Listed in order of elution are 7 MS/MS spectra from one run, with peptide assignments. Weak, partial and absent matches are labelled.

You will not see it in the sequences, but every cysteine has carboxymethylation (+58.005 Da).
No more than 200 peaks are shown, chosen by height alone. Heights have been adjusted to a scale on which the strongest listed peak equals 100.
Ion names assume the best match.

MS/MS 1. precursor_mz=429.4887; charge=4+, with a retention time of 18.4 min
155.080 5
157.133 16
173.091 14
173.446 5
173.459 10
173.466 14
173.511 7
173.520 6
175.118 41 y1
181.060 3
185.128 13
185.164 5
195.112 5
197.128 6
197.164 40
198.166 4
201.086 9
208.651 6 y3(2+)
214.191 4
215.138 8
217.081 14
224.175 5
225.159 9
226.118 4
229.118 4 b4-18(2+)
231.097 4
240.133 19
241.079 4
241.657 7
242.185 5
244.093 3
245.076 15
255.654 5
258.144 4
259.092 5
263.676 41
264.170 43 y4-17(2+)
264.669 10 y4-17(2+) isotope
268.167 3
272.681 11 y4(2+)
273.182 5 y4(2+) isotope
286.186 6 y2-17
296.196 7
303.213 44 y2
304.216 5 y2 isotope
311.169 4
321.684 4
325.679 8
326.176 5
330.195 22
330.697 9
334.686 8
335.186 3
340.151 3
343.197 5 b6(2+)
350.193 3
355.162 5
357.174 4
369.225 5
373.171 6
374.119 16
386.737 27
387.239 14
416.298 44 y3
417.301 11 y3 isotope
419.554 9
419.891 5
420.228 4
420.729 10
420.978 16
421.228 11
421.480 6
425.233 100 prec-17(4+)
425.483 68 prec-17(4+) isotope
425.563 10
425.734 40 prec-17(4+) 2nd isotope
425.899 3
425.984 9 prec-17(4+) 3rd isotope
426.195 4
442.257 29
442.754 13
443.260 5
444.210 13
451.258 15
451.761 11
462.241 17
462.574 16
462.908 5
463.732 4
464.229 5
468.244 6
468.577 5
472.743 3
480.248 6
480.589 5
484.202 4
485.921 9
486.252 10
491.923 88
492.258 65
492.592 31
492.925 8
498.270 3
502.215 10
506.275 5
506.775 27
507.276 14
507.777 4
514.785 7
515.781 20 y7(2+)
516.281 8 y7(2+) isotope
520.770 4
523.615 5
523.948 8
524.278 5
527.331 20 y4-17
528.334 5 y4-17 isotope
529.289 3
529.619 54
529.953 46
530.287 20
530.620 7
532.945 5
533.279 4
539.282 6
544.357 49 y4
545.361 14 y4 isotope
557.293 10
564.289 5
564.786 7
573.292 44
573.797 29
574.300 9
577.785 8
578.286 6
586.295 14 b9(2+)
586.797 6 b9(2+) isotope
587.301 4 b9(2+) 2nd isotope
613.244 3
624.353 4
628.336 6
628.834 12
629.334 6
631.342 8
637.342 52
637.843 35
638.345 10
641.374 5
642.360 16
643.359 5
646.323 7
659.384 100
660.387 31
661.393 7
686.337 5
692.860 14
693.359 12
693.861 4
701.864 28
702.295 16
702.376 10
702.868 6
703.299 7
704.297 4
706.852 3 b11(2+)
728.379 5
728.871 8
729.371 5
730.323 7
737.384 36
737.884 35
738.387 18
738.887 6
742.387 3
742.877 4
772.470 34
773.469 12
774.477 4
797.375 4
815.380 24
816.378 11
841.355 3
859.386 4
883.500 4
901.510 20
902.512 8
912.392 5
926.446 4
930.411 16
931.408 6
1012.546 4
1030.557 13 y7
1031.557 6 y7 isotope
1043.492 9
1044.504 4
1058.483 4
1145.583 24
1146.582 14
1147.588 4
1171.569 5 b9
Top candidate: HHTVLPYHWQIKR (90%)
Calculated monoisotopic mass: 1713.9216 Da
Error: +2.4 ppm
Precursor neutral mass: 1713.926 Da

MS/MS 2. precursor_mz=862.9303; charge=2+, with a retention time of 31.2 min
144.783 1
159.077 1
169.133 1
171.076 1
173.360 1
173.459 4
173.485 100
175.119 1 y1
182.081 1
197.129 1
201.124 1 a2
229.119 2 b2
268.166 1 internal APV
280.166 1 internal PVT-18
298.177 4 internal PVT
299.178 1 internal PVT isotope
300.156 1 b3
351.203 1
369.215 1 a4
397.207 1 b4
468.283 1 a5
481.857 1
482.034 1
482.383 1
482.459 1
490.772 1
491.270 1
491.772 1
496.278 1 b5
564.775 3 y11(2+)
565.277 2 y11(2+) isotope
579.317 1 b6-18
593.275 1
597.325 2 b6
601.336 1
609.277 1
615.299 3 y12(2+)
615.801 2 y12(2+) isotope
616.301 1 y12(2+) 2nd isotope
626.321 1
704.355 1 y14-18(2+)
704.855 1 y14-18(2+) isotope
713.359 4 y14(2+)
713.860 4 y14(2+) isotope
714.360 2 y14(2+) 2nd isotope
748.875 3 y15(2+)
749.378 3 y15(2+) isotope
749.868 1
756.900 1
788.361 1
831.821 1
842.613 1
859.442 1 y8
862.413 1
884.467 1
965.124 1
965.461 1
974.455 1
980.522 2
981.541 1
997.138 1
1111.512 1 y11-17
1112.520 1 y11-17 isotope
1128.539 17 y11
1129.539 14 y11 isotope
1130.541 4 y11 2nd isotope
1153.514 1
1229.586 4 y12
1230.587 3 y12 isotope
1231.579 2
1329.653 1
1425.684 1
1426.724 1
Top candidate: VEAPVTPGDNTAANNVR (90%)
Calculated monoisotopic mass: 1723.8489 Da
Error: -1.7 ppm
Precursor neutral mass: 1723.846 Da

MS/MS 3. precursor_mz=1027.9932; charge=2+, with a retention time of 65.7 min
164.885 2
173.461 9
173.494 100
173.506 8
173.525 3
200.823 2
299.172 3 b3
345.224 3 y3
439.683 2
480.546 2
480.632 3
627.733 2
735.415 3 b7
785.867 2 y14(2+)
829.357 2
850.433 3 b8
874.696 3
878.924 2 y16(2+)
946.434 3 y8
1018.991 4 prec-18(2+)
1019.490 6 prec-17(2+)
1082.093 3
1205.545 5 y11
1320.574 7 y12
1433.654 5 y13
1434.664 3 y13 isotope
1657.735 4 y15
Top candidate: NALVSHLDGTTPVCEDIGR (90%)
Calculated monoisotopic mass: 2053.9739 Da
Error: -1.0 ppm
Precursor neutral mass: 2053.972 Da

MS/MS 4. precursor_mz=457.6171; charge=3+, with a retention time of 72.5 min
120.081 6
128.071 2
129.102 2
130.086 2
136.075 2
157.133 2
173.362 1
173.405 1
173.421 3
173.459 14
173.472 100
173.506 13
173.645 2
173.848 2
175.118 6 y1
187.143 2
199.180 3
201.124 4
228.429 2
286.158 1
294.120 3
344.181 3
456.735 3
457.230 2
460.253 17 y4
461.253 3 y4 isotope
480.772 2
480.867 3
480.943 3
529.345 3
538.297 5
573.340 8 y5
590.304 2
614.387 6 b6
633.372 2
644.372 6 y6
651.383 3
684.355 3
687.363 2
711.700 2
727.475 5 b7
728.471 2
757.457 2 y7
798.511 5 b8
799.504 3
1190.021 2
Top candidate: KLSTIALALGVER (90%)
Calculated monoisotopic mass: 1369.8293 Da
Error: +0.1 ppm
Precursor neutral mass: 1369.829 Da

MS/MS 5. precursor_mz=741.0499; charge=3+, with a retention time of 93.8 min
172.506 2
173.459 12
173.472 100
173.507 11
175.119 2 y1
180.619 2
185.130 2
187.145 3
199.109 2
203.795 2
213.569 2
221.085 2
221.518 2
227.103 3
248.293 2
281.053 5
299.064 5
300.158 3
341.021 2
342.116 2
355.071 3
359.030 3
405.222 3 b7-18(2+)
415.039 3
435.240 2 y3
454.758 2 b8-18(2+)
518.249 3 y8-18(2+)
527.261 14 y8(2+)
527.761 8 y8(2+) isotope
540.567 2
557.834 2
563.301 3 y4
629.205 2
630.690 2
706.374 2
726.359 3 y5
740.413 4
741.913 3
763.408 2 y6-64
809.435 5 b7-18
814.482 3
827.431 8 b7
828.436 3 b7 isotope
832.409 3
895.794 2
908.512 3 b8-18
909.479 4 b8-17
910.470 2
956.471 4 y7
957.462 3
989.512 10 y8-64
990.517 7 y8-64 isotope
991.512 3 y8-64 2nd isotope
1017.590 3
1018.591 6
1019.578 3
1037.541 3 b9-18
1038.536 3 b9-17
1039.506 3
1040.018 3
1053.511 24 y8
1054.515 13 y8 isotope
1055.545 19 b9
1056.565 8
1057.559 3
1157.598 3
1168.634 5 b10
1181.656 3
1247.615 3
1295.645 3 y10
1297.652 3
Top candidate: LHTIFQSVELPETYQM(+15.99)LR (90%)
Calculated monoisotopic mass: 2220.1249 Da
Error: +1.3 ppm
Precursor neutral mass: 2220.128 Da

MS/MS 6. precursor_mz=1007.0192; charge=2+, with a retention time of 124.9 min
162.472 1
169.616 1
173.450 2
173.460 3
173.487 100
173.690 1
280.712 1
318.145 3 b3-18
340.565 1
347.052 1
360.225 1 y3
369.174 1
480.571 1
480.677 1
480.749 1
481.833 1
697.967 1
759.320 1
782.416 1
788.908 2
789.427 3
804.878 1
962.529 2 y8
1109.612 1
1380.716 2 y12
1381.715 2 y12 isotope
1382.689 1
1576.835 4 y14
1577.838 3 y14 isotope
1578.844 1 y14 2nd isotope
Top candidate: TSFTPVGDVFELNFVNVK (60%)
Precursor neutral mass: 2012.024 Da

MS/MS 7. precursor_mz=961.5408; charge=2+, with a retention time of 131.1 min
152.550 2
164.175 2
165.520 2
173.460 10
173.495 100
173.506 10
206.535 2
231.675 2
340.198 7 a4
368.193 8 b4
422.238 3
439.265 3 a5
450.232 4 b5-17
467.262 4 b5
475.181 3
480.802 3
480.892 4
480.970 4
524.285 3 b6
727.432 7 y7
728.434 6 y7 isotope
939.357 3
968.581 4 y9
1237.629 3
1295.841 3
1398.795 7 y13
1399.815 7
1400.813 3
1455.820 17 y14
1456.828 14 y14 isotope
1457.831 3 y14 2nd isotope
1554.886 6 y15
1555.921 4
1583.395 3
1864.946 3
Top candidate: GPNVVGPYGLLQPIADALK (90%)
Calculated monoisotopic mass: 1921.0673 Da
Error: -0.1 ppm
Precursor neutral mass: 1921.067 Da

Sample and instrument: Organism(s): Sus scrofa. Conditions of this sample: material: vocal fold; treatment: native (not decellularized). The proteins had been digested by trypsin. The instrument was Orbitrap Fusion.